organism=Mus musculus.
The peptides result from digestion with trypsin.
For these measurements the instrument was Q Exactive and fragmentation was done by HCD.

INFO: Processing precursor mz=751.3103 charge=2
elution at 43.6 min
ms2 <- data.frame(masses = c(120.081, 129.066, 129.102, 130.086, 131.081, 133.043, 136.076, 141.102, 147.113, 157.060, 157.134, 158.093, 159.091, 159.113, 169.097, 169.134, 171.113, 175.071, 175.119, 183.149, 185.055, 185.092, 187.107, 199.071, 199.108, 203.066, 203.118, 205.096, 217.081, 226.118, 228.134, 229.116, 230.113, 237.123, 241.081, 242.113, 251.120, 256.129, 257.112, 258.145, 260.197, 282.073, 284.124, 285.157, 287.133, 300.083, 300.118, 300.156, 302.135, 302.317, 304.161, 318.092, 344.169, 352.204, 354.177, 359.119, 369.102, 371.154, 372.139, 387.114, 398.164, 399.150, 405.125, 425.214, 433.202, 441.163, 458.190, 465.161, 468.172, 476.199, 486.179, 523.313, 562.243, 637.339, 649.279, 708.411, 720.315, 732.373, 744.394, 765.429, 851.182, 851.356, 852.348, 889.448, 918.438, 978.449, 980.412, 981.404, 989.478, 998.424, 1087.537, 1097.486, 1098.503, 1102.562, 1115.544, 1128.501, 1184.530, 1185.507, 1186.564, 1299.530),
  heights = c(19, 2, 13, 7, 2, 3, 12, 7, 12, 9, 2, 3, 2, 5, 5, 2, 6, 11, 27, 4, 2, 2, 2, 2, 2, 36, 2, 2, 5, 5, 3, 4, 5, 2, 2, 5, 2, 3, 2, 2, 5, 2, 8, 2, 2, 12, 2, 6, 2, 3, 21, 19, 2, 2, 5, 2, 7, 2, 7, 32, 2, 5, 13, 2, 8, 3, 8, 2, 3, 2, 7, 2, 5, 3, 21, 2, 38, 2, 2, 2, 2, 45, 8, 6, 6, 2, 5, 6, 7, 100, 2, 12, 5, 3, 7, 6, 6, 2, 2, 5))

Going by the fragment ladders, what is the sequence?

The precursor is at m/z 751.3103, its charge is 2+, and its neutral mass is 1500.606 Da.

We read the y series from the C-terminus, starting from water plus a proton (19.018):
y1 175.119: +156.101 = R
y2 304.161: +129.042 = E
y3 433.202: +129.041 = E
y4 562.243: +129.041 = E
y5 649.279: +87.036 = S
y6 720.315: +71.036 = A
y7 851.356: +131.041 = M
y8 998.424: +147.068 = F
y9 1097.486: +99.062 = V
y10 1184.530: +87.044 = S
From: last y ion; to: whole peptide (MH+); difference: 317.08 = a gap that this step does not resolve

b series, N-terminal end first, starting from the mass of a proton (1.007):
b2 203.066: +202.059 = a gap that may be A + M, or D + S (this step gives no order)
b3 318.092: +115.026 = D
b4 405.125: +87.033 = S

That gives <202.059>DSVFMASEEER; these steps do not settle the rest.

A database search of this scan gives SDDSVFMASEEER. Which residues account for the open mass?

SD accounts for the 202.059 gap (calc. 202.059).
The whole peptide comes to 1500.604 Da, against 1500.606 measured.

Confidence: 99%
Labelled peaks: Imm-F = 120.081 | y1-NH3 = 158.093 | internal SV-CO = 159.113 | internal SV-H2O = 169.097 | a2 = 175.071 | y1 = 175.119 | b2-H2O = 185.055 | internal SV = 187.107 | internal SE-H2O = 199.071 | b2 = 203.066 | internal SE = 217.081 | internal DSV-H2O = 284.124 | y2-NH3 = 287.133 | b3-H2O = 300.083 | internal DSV = 302.135 | y2 = 304.161 | b3 = 318.092 | b4-H2O = 387.114 | b4 = 405.125 | y3 = 433.202 | b5-H2O = 486.179 | y4 = 562.243 | y5 = 649.279 | y6 = 720.315 | y7 = 851.356 | y8-H2O = 980.412 | y8-NH3 = 981.404 | y8 = 998.424 | y9 = 1097.486 | y10 = 1184.530